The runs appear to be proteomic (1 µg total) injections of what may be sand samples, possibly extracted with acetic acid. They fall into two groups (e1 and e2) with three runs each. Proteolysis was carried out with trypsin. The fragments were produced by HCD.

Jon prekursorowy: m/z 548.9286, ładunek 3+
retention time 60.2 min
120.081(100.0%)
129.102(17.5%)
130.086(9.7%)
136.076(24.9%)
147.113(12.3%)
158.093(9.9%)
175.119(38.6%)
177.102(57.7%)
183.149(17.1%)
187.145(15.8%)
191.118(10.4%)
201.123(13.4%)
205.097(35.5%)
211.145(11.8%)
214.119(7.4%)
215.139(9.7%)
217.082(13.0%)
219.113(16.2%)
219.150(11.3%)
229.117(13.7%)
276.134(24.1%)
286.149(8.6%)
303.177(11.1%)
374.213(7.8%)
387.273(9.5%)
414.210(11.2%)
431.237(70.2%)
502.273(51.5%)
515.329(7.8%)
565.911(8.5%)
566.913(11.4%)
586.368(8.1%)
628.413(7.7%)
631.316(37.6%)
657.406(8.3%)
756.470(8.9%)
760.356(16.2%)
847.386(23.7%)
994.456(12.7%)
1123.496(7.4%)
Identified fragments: y1 +R = 175.119, y2 +Q = 303.177, y3 +A = 374.213, y4 +G = 431.237, y5 +A = 502.273, y6 +E = 631.316, y7 +E = 760.356, y8 +S = 847.386, y9 +F = 994.456, y10 +E = 1123.496, b2 +GF = 205.097, b3 +A = 276.134, y1-NH3 = 158.093, y2-NH3 = 286.149, y4-NH3 = 414.210, a2 = 177.102, internal-FA-CO = 191.118, internal-VE-CO = 201.123, internal-SE = 217.082, internal-FA = 219.113, internal-VE = 229.117, imm F = 120.081
Possible identities:
1. GFAFVEFSEEAGAQR (99%)
Precursor mass error: +3.6 ppm; Matched intensity: 74%; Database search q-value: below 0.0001; Precursor neutral mass: 1643.764 Da; Residues the ladder does not order: G1-F2, F4-V5